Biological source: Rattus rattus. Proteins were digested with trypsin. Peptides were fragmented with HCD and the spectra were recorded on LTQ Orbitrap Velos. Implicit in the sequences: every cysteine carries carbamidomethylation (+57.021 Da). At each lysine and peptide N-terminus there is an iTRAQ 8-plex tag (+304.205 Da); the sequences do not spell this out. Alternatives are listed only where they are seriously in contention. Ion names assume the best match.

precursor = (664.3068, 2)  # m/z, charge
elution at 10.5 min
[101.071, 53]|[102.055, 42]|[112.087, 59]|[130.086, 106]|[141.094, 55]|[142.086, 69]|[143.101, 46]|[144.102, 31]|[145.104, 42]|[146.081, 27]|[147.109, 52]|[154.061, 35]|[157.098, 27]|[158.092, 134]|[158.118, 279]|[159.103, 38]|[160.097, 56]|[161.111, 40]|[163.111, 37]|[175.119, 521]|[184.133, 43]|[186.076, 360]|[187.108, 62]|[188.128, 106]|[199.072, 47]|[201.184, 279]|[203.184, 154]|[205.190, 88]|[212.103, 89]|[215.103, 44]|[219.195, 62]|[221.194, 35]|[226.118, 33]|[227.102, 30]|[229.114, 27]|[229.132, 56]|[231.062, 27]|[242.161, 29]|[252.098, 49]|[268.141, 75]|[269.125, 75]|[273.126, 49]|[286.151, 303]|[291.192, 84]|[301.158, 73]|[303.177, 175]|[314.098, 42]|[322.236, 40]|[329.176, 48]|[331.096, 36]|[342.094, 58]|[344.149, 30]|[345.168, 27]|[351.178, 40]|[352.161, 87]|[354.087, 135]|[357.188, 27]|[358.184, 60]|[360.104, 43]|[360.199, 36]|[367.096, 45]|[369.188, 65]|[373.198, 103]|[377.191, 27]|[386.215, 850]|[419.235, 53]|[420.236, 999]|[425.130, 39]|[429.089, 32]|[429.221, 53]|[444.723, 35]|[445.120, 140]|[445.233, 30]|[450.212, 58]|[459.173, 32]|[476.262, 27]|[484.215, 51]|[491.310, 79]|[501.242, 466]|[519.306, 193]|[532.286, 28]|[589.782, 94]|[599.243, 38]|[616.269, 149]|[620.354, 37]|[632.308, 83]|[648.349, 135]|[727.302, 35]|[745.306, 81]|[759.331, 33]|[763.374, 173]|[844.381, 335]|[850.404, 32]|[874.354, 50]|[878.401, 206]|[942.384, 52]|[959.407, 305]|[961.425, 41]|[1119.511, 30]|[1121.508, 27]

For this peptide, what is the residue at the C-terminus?
R, arginine.

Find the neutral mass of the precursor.
1326.599 Da [(m/z − 1.00728) × 2].

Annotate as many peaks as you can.
y(1) = 175.119 | y(2) = 303.177 | y(3) = 450.212 | b(1) = 420.236 | b(2) = 519.306 | b(3) = 648.349 | b(4) = 763.374 | b(5) = 878.401 | y(1)-NH3 = 158.092 | y(2)-NH3 = 286.151 | y(3)-CH4SO = 386.215 | y(4)-CH4SO = 501.242 | y(5)-CH4SO = 616.269 | y(6)-CH4SO = 745.306 | y(7)-CH4SO = 844.381 | b(6)-CH4SO = 961.425 | a(2) = 491.310 | a(3) = 620.354 | a(5) = 850.404 | prec-CH4SO(2+) = 632.308 | internal EDD-H2O = 342.094 | internal VED = 344.149 | internal EDD = 360.104 | internal VEDD = 459.173 | imm(Q) = 101.071 | imm(E) = 102.055 | imm(R-NH3) = 112.087

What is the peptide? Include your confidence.
  DVEDDM[+15.9949]QR 99%

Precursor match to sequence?
m/z calculated: 664.3087. Resulting error: -2.9 ppm.